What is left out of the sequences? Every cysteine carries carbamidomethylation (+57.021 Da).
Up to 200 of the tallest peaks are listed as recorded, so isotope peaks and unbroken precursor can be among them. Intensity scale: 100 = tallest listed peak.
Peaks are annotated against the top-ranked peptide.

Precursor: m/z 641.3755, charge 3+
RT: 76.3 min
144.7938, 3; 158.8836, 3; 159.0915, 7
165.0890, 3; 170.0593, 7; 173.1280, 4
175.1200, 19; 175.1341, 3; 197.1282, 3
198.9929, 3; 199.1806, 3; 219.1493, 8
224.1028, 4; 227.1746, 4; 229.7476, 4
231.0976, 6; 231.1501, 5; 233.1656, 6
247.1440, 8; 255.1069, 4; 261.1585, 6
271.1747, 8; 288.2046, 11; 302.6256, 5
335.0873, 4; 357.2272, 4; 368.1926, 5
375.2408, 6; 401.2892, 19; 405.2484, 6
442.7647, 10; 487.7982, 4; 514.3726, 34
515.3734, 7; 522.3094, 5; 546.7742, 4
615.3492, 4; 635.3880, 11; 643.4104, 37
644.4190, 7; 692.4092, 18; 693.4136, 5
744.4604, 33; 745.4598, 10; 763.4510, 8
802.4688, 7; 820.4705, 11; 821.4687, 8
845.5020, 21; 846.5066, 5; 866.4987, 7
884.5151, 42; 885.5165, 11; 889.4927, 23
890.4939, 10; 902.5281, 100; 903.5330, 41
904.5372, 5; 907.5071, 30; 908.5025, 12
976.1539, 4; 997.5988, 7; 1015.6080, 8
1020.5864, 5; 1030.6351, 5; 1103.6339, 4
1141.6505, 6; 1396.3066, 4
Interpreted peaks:
| m/z | ion |
|---|---|
| 175.12 | y1 +R |
| 288.20 | y2 +L |
| 401.29 | y3 +L |
| 514.37 | y4 +I |
| 643.41 | y5 +E |
| 744.46 | y6 +T |
| 845.50 | y7 +T |
| 902.53 | y8 +G |
| 1015.61 | y9 +I |
| 375.24 | b3 +KFV |
| 522.31 | b4 +F |
| 635.39 | b5 +L |
| 692.41 | b6 +G |
| 763.45 | b7 +A |
| 820.47 | b8 +G |
| 907.51 | b9 +S |
| 1020.59 | b10 +I |
| 271.17 | y2-NH3 |
| 884.52 | y8-H2O |
| 442.76 | y8-H2O++ |
| 997.60 | y9-H2O |
| 1141.65 | y11-H2O |
| 357.23 | b3-H2O |
| 802.47 | b8-H2O |
| 889.49 | b9-H2O |
| 199.18 | internal IL-CO |
| 219.15 | internal FV-CO |
| 227.17 | internal IL |
| 231.10 | internal TE |
| 233.17 | internal FL-CO |
| 247.14 | internal FV |
| 261.16 | internal FL |
| 515.37 | y4 isotope |
| 644.42 | y5 isotope |
| 693.41 | b6 isotope |
| 745.46 | y6 isotope |
| 821.47 | b8 isotope |
| 846.51 | y7 isotope |
| 885.52 | y8-H2O isotope |
| 890.49 | b9-H2O isotope |
| 903.53 | y8 isotope |
| 904.54 | y8 2nd isotope |
| 908.50 | b9 isotope |
Likeliest peptide: KFVFLGAGSIGTTEILLR
Posterior probability: 99%
Other possibilities: nothing close
Share of listed intensity explained: 86%
Bonds covered: 15 of 17
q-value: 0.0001
Protein: Cholesterol oxidase (ASPBRDRAFT_204420, A0A1L9URA2)
Stretches of unproven order: K1-V3

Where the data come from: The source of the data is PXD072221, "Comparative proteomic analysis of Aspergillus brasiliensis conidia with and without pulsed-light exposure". Species of origin: Aspergillus brasiliensis CBS 101740. Sample conditions: strain: CBS 101740; material: conidia; treatment: untreated control; dose: 0 J/cm2. Protein cleavage by trypsin. The experiment used Q Exactive HF as its mass spectrometer.